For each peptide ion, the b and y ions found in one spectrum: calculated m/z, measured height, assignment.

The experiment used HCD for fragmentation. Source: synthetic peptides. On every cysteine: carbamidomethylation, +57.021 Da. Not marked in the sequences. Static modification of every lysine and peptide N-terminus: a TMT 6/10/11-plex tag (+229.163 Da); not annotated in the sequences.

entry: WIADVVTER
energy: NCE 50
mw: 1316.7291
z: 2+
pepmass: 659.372
mass/charge       RelativeIntensity assignment
175.12            100               y1
304.16            9                 y2
405.21            6                 y3
416.25            46                b1
504.28            5                 y4
529.33            21                b2
600.37            10                b3
603.35            23                y5
715.40            76                b4
718.37            3                 y6
789.41            2                 y7
814.47            6                 b5
902.49            2                 y8
$$$$

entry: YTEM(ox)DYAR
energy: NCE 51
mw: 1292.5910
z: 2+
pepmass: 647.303
mass/charge       RelativeIntensity assignment
175.12            100               y1
246.16            14                y2
393.23            38                b1
409.22            66                y3
494.28            31                b2
524.25            9                 y4
623.32            29                b3
885.39            1                 b5
$$$$

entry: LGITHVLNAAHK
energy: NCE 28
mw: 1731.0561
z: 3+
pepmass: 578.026
mass/charge       RelativeIntensity assignment
257.17            25                y2++
292.69            9                 y3++
328.21            10                y4++
343.25            6                 b1
376.24            82                b5++
376.28            27                y1
385.23            18                y5++
425.77            87                b6++
441.77            39                y6++
482.31            49                b7++
491.31            16                y7++
513.33            83                y2
539.33            63                b8++
559.84            3                 y8++
574.85            100               b9++
584.37            55                y3
610.37            53                b10++
614.41            18                b4
655.41            27                y4
678.90            13                b11++
695.41            9                 y11++
751.47            25                b5
769.45            46                y5
850.53            13                b6
882.54            26                y6
963.62            8                 b7
981.60            3                 y7
1077.66           2                 b8
1148.70           2                 b9
1219.74           8                 b10
$$$$

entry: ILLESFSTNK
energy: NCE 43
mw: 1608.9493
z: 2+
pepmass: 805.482
mass/charge       RelativeIntensity assignment
343.25            100               b1
376.28            27                y1
456.34            68                b2
490.32            16                y2
569.42            24                b3
591.37            11                y3
678.40            14                y4
698.46            20                b4
785.50            10                b5
825.47            5                 y5
912.50            8                 y6
932.57            2                 b6
1019.60           2                 b7
1041.54           4                 y7
1154.63           3                 y8
1267.71           2                 y9
$$$$

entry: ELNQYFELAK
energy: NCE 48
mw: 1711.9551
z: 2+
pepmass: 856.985
mass/charge       RelativeIntensity assignment
359.21            100               b1
376.28            29                y1
447.31            22                y2
472.30            30                b2
560.40            12                y3
586.34            43                b3
689.44            6                 y4
714.40            33                b4
836.51            4                 y5
877.46            15                b5
999.57            2                 y6
1024.53           6                 b6
1153.57           5                 b7
1266.66           2                 b8
$$$$

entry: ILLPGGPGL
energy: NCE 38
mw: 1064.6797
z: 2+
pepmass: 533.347
mass/charge       RelativeIntensity assignment
132.10            2                 y1
189.12            3                 y2
286.18            52                y3
343.20            10                y4
343.25            26                b1
400.22            1                 y5
456.34            61                b2
497.27            10                y6
569.42            100               b3
666.48            2                 b4
723.50            19                b5
780.52            59                b6
934.59            5                 b8
$$$$

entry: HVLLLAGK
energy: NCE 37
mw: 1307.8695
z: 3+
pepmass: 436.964
mass/charge       RelativeIntensity assignment
184.12            3                 b1++
233.65            12                b2++
290.19            24                b3++
346.74            5                 b4++
367.23            66                b1
376.28            16                y1
433.30            92                y2
466.30            97                b2
467.31            18                b7++
504.33            100               y3
579.38            97                b3
617.42            29                y4
692.47            41                b4
730.50            5                 y5
805.55            3                 b5
$$$$

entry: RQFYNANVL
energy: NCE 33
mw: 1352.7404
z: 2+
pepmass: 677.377
mass/charge       RelativeIntensity assignment
132.10            1                 y1
231.17            4                 y2
386.27            2                 b1
412.73            2                 b4++
469.76            10                b5++
505.27            13                b6++
562.30            100               b7++
611.83            25                b8++
661.40            1                 b3
824.46            1                 b4
938.50            2                 b5
1009.54           3                 b6
1123.58           9                 b7
$$$$

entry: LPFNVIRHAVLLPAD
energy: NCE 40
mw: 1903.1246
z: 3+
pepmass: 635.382
mass/charge       RelativeIntensity assignment
134.04            3                 y1
205.08            11                y2
302.13            75                y3
343.25            57                b1
415.22            3                 y4
535.34            19                b7++
587.38            5                 b3
603.87            32                b8++
639.39            81                b9++
688.92            100               b10++
701.42            6                 b4
745.46            62                b11++
800.49            5                 b5
802.01            12                b12++
913.57            3                 b6
1069.67           2                 b7
$$$$

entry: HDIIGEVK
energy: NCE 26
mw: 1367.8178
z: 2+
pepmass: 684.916
mass/charge       RelativeIntensity assignment
367.23            39                b1
376.28            39                y1
475.34            34                y2
482.26            100               b2
595.34            48                b3
604.39            8                 y3
661.41            65                y4
708.42            43                b4
765.45            8                 b5
774.49            51                y5
887.58            76                y6
894.49            34                b6
993.56            22                b7
1002.60           51                y7
$$$$

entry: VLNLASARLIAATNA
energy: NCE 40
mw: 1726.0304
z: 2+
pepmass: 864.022
mass/charge       RelativeIntensity assignment
204.10            12                y2
305.15            7                 y3
329.24            100               b1
442.32            38                b2
527.83            19                b8++
556.37            58                b3
584.37            6                 b9++
640.92            8                 b10++
669.45            33                b4
676.43            15                b11++
711.95            12                b12++
740.49            41                b5
762.48            9                 b13++
819.50            5                 b14++
827.52            18                b6
898.56            13                b7
900.53            5                 y9
987.56            12                y10
1058.60           21                y11
1171.68           8                 y12
1285.72           17                y13
1398.81           37                y14
$$$$

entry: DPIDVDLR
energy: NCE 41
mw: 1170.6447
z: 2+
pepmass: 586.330
mass/charge       RelativeIntensity assignment
175.12            25                y1
288.20            100               y2
345.20            39                b1
403.23            1                 y3
442.25            5                 b2
502.30            9                 y4
555.33            5                 b3
617.33            2                 y5
670.36            27                b4
769.43            3                 b5
827.46            25                y7
884.46            17                b6
$$$$

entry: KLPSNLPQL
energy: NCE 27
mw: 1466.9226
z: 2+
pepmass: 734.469
mass/charge       RelativeIntensity assignment
260.16            4                 y2
357.21            100               y3
442.80            2                 b4++
470.30            6                 y4
499.82            16                b5++
556.37            90                b6++
587.43            8                 b1
604.89            10                b7++
668.92            58                b8++
700.51            15                b2
768.43            6                 y7
881.51            2                 y8
884.60            1                 b4
998.64            8                 b5
1111.72           44                b6
$$$$